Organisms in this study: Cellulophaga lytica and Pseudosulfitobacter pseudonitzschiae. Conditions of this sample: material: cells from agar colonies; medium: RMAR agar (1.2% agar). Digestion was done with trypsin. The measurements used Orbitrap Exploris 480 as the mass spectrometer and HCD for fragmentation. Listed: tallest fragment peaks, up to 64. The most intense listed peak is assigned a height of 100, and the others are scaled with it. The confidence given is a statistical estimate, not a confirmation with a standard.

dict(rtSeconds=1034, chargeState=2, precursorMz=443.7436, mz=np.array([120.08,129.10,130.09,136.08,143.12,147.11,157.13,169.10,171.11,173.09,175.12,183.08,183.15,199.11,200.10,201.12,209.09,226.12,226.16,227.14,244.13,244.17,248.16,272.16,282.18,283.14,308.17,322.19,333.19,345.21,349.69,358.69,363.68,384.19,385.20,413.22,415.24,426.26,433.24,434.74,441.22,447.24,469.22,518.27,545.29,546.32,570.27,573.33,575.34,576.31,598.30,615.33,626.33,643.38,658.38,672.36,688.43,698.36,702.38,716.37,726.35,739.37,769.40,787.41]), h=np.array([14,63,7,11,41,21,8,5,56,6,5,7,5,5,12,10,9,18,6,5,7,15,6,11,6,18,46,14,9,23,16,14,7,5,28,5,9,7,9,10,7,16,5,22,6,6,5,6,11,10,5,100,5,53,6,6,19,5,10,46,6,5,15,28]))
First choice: VATPANWK, confident, 99%
Modified residues: none
Theoretical neutral mass: 885.4709 Da
Mass error: +2.0 ppm
Stretches of unproven order: none
Ion assignments: 147.11 y(1) +K | 333.19 y(2) +W | 447.24 y(3) +N | 518.27 y(4) +A | 615.33 y(5) +P | 308.17 y(5)^2+ | 716.37 y(6) +T | 358.69 y(6)^2+ | 787.41 y(7) +A | 171.11 b(2) +VA | 272.16 b(3) +T | 129.10 y(1)-H2O | 130.09 y(1)-NH3 | 598.30 y(5)-NH3 | 698.36 y(6)-H2O | 349.69 y(6)-H2O^2+ | 769.40 y(7)-H2O | 385.20 y(7)-H2O^2+ | 143.12 a(2) | 244.17 a(3) | 434.74 precursor-H2O^2+ | 169.10 int. PA | 173.09 int. AT | 199.11 int. TP | 283.14 int. PAN | 384.19 int. TPAN | 469.22 int. PANW